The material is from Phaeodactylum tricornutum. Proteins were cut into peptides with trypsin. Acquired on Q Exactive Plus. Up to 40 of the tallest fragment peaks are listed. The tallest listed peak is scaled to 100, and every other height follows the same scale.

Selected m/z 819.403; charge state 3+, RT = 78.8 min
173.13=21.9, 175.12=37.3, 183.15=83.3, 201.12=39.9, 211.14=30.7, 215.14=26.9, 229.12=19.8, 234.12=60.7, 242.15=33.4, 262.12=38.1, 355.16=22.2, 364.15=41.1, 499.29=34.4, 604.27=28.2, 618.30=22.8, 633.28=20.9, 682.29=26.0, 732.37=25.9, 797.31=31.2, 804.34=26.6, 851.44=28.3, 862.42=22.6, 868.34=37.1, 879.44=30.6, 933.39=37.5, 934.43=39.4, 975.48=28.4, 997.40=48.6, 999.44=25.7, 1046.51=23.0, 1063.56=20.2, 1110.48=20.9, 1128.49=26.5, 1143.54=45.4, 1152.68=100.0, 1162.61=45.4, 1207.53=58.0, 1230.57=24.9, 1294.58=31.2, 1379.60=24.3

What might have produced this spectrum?
NFGTALQFLAVSPIEADC[Carbamidomethyl]DM[Oxidation]IK
Probability: 0.99
Competing matches: none

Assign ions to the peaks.
int(PI-CO) = 183.15, int(PI) = 211.14, a2 = 234.12, int(LQ) = 242.15, b2 = 262.12, y10++ = 604.27, y5 = 682.29, b7 = 732.37, y6 = 797.31, a8 = 851.44, b8-NH3 = 862.42, y7 = 868.34, b8 = 879.44, y8-CH4SO = 933.39, b9-NH3 = 975.48, y8 = 997.40, b10-NH3 = 1046.51, b10 = 1063.56, y9 = 1110.48, y10-CH4SO = 1143.54, b11 = 1162.61, y10 = 1207.53, y11-CH4SO = 1230.57, y11 = 1294.58

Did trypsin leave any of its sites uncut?
It has none.

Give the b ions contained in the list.
b2, b7, b8, b10 and b11.

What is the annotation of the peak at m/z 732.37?
m/z: 732.37 | Ion: b7 | Description: the first 7 residues (NFGTALQ), charge 1+